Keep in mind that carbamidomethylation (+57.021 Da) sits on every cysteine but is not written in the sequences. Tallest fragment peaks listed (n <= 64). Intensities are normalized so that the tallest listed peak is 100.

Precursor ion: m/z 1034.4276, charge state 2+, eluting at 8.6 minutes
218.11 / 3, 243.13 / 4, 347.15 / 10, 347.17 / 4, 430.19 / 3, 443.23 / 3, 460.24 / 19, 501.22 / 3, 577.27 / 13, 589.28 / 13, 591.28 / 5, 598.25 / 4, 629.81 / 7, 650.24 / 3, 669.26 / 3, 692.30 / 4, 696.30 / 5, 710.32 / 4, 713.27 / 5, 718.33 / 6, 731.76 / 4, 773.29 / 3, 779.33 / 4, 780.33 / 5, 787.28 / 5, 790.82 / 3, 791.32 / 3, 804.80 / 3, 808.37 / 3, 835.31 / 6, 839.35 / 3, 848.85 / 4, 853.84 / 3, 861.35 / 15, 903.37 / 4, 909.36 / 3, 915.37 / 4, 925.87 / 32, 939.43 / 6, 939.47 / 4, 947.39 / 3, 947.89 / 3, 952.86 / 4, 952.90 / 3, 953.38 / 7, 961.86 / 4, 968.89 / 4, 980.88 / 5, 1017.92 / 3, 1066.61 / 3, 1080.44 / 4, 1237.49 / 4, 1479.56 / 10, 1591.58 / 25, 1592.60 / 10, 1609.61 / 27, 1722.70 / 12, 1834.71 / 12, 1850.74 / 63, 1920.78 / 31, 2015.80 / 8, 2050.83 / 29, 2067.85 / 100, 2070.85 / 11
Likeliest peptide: KDESEEDEEEDQENSKK
Confidence in the match: 90%
Modifications: none
Molecular formula: C80H126N22O42
Calculated monoisotopic mass: 2066.8400 Da
Precursor error: +0.3 ppm
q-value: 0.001
Precursor neutral mass: 2066.841 Da
Order not fixed by the main ion series: K1-S4, D7-E13, S15-K17
Matched peaks:
1591.58,y13-NH3
460.24,b4
589.28,b5
1592.60,b13
1479.56,y12
718.33,b6
839.35,y14-H2O++
804.80,y13++
853.84,b14++
443.23,b4-NH3

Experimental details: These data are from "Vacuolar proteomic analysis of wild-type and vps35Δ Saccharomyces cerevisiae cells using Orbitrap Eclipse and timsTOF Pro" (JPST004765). Biological source: Saccharomyces cerevisiae. Digestion was done with trypsin. Fragments were measured at unit resolution, so match them within 0.5 m/z.